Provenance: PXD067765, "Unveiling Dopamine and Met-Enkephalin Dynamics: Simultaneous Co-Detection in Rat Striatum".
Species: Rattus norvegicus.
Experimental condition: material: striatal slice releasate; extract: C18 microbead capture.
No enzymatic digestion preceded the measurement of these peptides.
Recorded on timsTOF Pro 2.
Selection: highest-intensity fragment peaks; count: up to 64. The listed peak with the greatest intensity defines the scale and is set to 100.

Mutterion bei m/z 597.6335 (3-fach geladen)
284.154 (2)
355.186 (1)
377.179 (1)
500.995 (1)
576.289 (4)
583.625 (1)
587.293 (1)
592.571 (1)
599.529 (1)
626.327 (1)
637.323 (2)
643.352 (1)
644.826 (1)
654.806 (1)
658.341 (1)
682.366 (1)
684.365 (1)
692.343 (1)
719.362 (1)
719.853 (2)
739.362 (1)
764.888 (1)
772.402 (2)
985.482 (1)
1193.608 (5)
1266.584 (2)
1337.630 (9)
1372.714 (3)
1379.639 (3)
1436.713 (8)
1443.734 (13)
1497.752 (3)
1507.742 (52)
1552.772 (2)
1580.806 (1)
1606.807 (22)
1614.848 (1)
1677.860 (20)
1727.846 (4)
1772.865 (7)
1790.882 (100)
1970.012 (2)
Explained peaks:
377.179 y6++
1266.584 y10+
1337.630 y11+ +A
1436.713 y12+ +V
1507.742 y13+ +A
1606.807 y14+ +V
1677.860 y15+ +A
284.154 b3+ +[+42.0106]-AAV
355.186 b4+ +A
1497.752 b14+
1372.714 y12-CH4SO+
1443.734 y13-CH4SO+
1580.806 b15-CH4SO+
1790.882 precursor+
Peptide: [+42.0106]-AAVAVAVREESRSEM[+15.9949]K
P(correct): 80%
Also possible: ISFDLSLARGLDYYTG 5%
Different peptides fit this precursor.
Observed mass: 1789.879 Da